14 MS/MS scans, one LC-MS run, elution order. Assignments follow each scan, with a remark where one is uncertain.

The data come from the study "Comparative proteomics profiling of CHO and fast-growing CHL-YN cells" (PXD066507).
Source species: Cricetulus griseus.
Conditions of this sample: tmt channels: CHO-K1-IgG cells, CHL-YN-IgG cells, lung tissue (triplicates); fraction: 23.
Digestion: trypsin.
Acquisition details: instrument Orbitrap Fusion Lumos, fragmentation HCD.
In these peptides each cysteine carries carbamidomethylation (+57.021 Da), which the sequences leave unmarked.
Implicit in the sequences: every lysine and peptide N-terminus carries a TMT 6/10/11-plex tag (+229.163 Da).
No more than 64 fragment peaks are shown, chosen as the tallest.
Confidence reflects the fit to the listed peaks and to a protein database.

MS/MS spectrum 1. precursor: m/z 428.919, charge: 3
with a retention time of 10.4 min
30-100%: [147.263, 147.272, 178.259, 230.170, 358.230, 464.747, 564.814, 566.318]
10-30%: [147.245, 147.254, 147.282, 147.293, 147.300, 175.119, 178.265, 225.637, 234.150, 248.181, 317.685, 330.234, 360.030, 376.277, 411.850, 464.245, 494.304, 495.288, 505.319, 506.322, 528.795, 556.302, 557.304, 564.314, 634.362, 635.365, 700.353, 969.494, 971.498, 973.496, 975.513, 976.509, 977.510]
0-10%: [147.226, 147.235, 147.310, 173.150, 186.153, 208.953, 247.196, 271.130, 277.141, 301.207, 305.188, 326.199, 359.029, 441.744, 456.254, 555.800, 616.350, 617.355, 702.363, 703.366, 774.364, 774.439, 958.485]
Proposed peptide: no peptide assigned

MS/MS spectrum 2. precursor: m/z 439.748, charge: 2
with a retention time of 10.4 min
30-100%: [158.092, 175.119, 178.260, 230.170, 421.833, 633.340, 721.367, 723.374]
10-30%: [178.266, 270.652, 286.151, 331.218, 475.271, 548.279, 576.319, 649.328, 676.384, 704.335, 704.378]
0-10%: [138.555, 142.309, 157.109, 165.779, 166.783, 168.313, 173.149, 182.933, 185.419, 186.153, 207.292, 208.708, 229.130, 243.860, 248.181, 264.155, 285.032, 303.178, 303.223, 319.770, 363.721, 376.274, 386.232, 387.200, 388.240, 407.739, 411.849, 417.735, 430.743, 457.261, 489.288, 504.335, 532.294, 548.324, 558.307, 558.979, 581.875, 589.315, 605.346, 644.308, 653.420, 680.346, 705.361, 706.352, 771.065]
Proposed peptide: TGSTGAR (prob. 0.80)
Ion assignments: y1-H2O = 157.109; y1-NH3 = 158.092; y1 = 175.119; y2-NH3 = 229.130; whole tag = 230.170; y3-NH3 = 286.151; y3 = 303.178; a1 = 303.223; b1 = 331.218; y4-NH3 = 387.200; b2 = 388.240; precursor-H2O++ = 430.743; b3-H2O = 457.261; b3 = 475.271; y6 = 548.279; a4 = 548.324; b4-H2O = 558.307; b4 = 576.319; a5 = 605.346; b5 = 633.340; a6 = 676.384; b6 = 704.378

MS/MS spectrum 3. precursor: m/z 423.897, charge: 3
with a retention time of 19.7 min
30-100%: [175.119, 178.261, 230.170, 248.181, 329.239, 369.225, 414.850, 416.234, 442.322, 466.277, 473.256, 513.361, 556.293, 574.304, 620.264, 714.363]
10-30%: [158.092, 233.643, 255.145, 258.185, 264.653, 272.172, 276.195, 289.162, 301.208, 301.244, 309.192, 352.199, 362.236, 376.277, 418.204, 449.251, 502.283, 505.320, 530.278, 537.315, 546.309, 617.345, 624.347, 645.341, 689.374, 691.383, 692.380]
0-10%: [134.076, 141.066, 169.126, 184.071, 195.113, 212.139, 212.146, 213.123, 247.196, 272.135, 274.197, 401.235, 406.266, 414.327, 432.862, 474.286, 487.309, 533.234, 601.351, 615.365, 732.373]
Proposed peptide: VIAHSDENR (prob. 0.98)
PTMs: only the fixed ones
Formula: C50[13C]4H89N16[15N]O18
Ion assignments: y1-NH3 = 158.092; y1 = 175.119; whole tag = 230.170; y2-NH3 = 272.135; y2 = 289.162; a1 = 301.244; b1 = 329.239; b5++ = 369.225; a2 = 414.327; y3 = 418.204; b2 = 442.322; b3 = 513.361; y4 = 533.234; y5 = 620.264
Probable second peptide in the scan: ADGTASAPPPR (3+, m/z 423.56): y2 = 272.172; b2 = 416.234; y4 = 466.277; b3 = 473.256; y5 = 537.315; b4 = 574.304; y6 = 624.347; b5 = 645.341; b6 = 732.373

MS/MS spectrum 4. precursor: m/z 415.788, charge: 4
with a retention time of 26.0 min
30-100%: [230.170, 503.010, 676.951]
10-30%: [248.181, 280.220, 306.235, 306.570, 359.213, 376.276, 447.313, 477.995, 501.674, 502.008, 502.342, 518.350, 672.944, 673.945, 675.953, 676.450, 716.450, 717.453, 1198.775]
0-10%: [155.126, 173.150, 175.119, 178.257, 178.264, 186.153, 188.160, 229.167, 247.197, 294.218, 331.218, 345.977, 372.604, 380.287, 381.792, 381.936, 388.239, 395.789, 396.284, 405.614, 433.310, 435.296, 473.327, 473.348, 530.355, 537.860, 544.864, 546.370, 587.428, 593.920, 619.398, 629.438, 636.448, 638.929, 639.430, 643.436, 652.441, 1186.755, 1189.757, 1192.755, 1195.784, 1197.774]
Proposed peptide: KKPTAAK (prob. 0.90)
PTMs: only the fixed ones
Formula: C65[13C]16H142N14[15N]4O17
Ion assignments: whole tag = 230.170; b1++ = 294.218; y1 = 376.276; y2 = 447.313; y3 = 518.350; b1 = 587.428; y4 = 619.398; y5 = 716.450

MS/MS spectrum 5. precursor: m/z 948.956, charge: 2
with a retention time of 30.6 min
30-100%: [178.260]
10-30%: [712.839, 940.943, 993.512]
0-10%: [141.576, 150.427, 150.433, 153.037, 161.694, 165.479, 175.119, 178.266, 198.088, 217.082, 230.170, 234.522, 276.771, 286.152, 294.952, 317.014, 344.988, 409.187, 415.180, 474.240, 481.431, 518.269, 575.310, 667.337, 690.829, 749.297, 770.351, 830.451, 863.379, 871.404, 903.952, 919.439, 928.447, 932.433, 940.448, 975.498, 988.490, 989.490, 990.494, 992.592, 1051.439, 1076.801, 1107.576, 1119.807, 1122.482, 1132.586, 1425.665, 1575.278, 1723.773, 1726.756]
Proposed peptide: unidentified

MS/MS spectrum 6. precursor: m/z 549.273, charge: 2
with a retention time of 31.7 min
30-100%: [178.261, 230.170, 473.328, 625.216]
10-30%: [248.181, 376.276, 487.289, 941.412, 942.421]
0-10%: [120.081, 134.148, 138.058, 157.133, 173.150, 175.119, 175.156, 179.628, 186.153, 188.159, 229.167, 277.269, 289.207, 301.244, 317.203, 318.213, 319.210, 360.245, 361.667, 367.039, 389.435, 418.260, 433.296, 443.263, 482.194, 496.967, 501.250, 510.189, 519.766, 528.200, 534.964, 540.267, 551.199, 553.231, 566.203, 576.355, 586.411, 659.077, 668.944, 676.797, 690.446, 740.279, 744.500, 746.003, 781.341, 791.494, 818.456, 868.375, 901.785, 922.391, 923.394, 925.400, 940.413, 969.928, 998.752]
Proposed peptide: none found

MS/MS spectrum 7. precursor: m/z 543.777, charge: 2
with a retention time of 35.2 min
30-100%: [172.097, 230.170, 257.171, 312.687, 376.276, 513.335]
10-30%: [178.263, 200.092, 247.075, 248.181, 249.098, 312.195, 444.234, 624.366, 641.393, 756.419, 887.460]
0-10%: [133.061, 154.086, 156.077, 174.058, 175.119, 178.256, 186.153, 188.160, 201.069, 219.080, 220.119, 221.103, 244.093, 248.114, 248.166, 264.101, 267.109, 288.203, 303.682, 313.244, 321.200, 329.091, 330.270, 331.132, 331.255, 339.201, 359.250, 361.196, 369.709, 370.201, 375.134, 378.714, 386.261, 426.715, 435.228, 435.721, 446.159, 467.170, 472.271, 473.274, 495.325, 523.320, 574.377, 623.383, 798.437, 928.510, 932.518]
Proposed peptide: unidentified

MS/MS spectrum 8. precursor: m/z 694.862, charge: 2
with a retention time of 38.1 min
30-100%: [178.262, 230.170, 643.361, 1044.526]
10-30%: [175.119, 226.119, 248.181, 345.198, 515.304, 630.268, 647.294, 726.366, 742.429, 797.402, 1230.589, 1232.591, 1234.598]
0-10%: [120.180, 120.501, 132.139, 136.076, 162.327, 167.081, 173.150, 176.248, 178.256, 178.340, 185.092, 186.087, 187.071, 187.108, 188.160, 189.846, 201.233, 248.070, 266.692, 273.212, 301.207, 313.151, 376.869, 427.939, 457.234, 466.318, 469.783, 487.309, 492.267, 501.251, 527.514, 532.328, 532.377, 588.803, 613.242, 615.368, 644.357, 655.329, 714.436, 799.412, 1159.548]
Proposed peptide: DGLQVPQSCR (prob. 0.65)
Ion assignments: y1 = 175.119; whole tag = 230.170; int. PQS = 313.151; b1 = 345.198; a3 = 487.309; b3 = 515.304; a4 = 615.368; y5-NH3 = 630.268; b4 = 643.361; y5 = 647.294; a5 = 714.436; b5 = 742.429; y9 = 1044.526

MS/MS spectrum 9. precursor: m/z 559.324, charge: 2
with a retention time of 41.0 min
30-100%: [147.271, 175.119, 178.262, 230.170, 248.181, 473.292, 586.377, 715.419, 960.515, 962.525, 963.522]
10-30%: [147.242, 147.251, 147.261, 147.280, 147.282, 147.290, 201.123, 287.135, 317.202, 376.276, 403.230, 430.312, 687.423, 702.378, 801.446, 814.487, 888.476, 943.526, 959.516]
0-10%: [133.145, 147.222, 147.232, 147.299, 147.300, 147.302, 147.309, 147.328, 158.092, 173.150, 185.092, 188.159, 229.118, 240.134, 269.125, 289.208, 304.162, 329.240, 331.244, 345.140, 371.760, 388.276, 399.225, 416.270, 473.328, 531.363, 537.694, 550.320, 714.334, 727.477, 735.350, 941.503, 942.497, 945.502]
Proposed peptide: SVGIEVER (prob. 0.95)
PTMs: only the fixed ones
Formula: C45[13C]4H85N12[15N]O16
Ion assignments: y1-NH3 = 158.092; y1 = 175.119; whole tag = 230.170; y2-NH3 = 287.135; a1 = 289.208; y2 = 304.162; b1 = 317.202; a2 = 388.276; int. VGIE = 399.225; y3 = 403.230; b2 = 416.270; b3 = 473.292; precursor-H2O++ = 550.320; b4 = 586.377; a5 = 687.423; y6 = 702.378; b5 = 715.419; y7 = 801.446; b6 = 814.487; b7 = 943.526

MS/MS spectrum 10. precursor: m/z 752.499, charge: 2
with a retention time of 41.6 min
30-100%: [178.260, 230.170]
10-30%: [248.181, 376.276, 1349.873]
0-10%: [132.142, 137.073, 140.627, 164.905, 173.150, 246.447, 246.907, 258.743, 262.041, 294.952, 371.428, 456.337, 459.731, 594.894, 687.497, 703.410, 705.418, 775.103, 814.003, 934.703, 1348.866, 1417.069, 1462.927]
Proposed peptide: no reliable match

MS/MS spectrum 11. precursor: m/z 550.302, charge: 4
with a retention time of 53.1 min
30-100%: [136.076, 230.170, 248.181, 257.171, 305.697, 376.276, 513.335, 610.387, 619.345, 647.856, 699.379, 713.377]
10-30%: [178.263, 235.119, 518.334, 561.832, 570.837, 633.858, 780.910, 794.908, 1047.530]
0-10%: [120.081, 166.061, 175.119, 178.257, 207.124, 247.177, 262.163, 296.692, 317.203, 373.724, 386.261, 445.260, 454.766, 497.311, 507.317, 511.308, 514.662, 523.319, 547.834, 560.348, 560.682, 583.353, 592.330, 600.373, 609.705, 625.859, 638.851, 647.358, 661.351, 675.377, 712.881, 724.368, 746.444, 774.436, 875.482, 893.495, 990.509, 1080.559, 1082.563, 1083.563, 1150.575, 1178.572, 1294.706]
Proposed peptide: no reliable match

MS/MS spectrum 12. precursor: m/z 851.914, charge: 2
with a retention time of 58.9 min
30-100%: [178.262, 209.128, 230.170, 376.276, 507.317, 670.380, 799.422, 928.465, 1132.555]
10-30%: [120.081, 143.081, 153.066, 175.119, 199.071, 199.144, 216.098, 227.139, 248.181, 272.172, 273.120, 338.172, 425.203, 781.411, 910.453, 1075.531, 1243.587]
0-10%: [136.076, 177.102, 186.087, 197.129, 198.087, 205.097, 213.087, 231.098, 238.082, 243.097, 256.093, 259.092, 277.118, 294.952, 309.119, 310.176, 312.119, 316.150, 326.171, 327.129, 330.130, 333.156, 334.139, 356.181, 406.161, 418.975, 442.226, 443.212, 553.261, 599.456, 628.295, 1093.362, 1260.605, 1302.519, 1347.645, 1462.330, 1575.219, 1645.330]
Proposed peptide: no peptide assigned

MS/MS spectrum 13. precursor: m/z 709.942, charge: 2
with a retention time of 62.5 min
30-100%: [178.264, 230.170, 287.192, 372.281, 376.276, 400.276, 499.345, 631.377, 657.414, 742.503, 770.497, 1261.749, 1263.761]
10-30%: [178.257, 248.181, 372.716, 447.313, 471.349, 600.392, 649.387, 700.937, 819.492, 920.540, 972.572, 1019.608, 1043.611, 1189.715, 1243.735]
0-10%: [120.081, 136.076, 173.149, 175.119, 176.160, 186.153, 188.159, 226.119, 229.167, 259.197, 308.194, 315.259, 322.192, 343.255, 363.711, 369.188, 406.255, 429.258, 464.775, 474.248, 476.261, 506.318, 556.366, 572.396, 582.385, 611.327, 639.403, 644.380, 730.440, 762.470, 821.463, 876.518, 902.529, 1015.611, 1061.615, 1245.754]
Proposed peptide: AVLSGLWSK (prob. 0.65)
Ion assignments: whole tag = 230.170; a2 = 372.281; y1 = 376.276; b2 = 400.276; a4 = 572.396; b4-H2O = 582.385; b4 = 600.392; y3-H2O = 631.377; b5-H2O = 639.403; y3 = 649.387; b5 = 657.414; precursor-H2O++ = 700.937; a6 = 742.503; y4 = 762.470; b6 = 770.497; y5 = 819.492; a8 = 1015.611; y7 = 1019.608; b8 = 1043.611

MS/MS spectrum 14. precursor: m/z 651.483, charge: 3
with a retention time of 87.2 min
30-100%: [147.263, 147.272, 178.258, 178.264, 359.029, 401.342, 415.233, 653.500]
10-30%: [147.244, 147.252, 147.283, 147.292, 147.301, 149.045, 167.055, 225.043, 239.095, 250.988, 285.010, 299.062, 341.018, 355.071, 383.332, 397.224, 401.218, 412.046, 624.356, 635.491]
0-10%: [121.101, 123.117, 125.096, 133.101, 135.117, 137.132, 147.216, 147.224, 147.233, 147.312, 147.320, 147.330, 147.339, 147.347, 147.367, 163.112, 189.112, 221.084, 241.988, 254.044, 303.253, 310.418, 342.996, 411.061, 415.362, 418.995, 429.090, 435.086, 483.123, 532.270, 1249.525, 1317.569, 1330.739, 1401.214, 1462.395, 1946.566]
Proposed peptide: no confident match